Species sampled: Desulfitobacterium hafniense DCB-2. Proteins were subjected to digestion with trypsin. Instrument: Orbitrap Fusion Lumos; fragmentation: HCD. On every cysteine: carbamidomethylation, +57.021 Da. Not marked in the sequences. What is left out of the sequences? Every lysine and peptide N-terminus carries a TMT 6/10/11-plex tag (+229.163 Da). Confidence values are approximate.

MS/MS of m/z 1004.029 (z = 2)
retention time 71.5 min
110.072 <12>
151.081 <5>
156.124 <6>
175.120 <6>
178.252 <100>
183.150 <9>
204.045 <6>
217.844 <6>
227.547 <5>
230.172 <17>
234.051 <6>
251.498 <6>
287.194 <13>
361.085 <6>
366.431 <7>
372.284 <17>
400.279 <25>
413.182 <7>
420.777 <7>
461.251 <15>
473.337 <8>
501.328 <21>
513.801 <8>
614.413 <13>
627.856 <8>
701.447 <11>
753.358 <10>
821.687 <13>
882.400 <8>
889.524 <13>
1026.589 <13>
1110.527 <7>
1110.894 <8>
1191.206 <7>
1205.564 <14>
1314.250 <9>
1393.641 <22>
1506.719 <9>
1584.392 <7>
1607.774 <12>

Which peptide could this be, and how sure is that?
  GITISTSHVEYETANR - confident, 99%

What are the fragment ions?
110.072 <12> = H immonium
151.081 <5> = unknown
156.124 <6> = unknown
175.120 <6> = y1
178.252 <100> = unknown
183.150 <9> = unknown
204.045 <6> = unknown
217.844 <6> = unknown
227.547 <5> = unknown
230.172 <17> = intact tag
234.051 <6> = unknown
251.498 <6> = unknown
287.194 <13> = b1
361.085 <6> = unknown
366.431 <7> = unknown
372.284 <17> = a2
400.279 <25> = b2
413.182 <7> = internal STSH
420.777 <7> = unknown
461.251 <15> = y4
473.337 <8> = a3
501.328 <21> = b3
513.801 <8> = b8(2+)
614.413 <13> = b4
627.856 <8> = b10(2+)
701.447 <11> = b5
753.358 <10> = y6
821.687 <13> = unknown
882.400 <8> = y7
889.524 <13> = b7
1026.589 <13> = b8
1110.527 <7> = unknown
1110.894 <8> = unknown
1191.206 <7> = unknown
1205.564 <14> = y10
1314.250 <9> = unknown
1393.641 <22> = y12
1506.719 <9> = y13
1584.392 <7> = unknown
1607.774 <12> = y14

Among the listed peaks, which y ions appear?
y1, y4, y6, y7, y10, y12, y13 and y14.

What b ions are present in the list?
b1, b2, b3, b4, b5, b7, b8 and b10.

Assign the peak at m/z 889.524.
That peak, m/z 889.524, is b7: the first 7 residues (GITISTS), charge 1+.

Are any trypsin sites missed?
Zero missed sites.